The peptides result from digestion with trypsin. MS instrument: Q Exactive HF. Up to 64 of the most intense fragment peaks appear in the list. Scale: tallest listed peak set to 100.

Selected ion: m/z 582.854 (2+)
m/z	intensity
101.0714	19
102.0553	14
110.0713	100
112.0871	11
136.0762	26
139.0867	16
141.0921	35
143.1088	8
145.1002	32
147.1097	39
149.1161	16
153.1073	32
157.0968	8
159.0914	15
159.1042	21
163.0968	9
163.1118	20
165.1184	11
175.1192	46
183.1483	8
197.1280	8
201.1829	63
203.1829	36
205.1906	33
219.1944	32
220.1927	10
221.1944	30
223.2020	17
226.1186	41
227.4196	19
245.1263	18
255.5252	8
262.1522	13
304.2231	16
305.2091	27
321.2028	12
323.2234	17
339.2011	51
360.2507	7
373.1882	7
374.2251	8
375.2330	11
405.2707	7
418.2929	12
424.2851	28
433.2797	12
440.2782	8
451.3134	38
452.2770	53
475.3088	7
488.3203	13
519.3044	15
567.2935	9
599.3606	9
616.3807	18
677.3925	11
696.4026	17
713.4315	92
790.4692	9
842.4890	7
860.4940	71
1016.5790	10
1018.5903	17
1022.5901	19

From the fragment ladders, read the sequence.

From precursor m/z 582.854 and charge 2+, the neutral mass comes to 1163.693 Da.

With water plus a proton (19.018) as the starting point, the y ladder from the C-terminus reads:
y1 175.1192: +156.1014 = R
y2 262.1522: +87.0330 = S
y3 375.2330: +113.0808 = L/I
y4 488.3203: +113.0873 = L/I
y5 616.3807: +128.0604 = Q
y6 713.4315: +97.0508 = P
Gap from the last y ion to MH+: 451.27 = F with the terminal +304.21

The b ladder begins at 1.007 (a proton) and is read from the N-terminus:
b1 452.2770: +451.2697 = F with the terminal +304.21
b3 677.3925: +225.1155 = maybe P + Q; order not shown
b4 790.4692: +113.0767 = L/I
Spacing between the final b ion and MH+ minus water: 356.22 = a stretch that the mass alone does not identify

Matched peptide: (+304.21)-FPQLISR. Calculated mass: 1163.697 Da. The mass differences alone cannot distinguish L from I.

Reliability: 0.99
Matched peaks:
* 713.43 = y6
* 452.28 = b1
* 339.20 = int(PQL)
* 175.12 = y1
* 424.29 = a1
* 101.07 = imm(Q)
* 616.38 = y5
* 245.13 = y2-17
* 696.40 = y6-17
* 262.15 = y2
* 488.32 = y4
* 677.39 = b3
* 112.09 = imm(R-17)
* 375.23 = y3
* 790.47 = b4
* 599.36 = y5-17